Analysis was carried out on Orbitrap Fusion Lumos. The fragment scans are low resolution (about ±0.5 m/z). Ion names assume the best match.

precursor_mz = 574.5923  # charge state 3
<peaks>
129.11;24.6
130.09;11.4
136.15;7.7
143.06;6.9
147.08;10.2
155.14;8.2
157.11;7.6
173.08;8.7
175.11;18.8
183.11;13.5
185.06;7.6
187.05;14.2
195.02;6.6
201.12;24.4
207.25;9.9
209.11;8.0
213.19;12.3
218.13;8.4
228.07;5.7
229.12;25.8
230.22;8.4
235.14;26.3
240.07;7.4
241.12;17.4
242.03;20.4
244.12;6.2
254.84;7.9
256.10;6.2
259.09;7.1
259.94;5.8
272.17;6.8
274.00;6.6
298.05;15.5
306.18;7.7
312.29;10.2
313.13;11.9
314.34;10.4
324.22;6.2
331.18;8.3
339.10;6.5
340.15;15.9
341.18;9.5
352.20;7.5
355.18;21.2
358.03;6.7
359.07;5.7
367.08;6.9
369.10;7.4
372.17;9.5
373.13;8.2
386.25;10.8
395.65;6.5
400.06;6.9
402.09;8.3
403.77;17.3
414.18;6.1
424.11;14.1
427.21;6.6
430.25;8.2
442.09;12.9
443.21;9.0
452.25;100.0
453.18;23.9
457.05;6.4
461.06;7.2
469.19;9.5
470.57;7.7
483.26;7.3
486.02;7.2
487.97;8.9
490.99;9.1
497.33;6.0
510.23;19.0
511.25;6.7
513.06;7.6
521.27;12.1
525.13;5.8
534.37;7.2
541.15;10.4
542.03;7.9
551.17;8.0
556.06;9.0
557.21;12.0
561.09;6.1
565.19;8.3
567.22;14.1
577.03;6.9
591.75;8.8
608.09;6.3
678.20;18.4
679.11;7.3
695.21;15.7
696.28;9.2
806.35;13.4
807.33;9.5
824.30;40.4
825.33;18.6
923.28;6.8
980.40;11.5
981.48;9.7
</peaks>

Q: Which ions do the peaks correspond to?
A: 147.08 y1 +K, 218.13 y2 +A, 355.18 y3 +H, 452.25 y4 +P, 567.22 y5 +D, 695.21 y6 +Q, 824.30 y7 +E, 980.40 y9 +GV, 490.99 y9 2+, 534.37 y10 2+ +S, 591.75 y11 2+ +D, 241.12 b2 +[Gln->pyro-Glu]-QE, 340.15 b3 +V, 469.19 b4 +E, 129.11 y1-H2O, 201.12 y2-NH3, 806.35 y7-H2O or y15 2+, 453.18 y4 isotope, 696.28 y6 isotope, 825.33 y7 isotope

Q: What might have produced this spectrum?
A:
1) [Gln->pyro-Glu]-QEVEADSGVEQDPHAK: 0.99

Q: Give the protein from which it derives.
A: Thioredoxin domain-containing protein 5 (Txndc5, Q91W90), residues 34 to 49.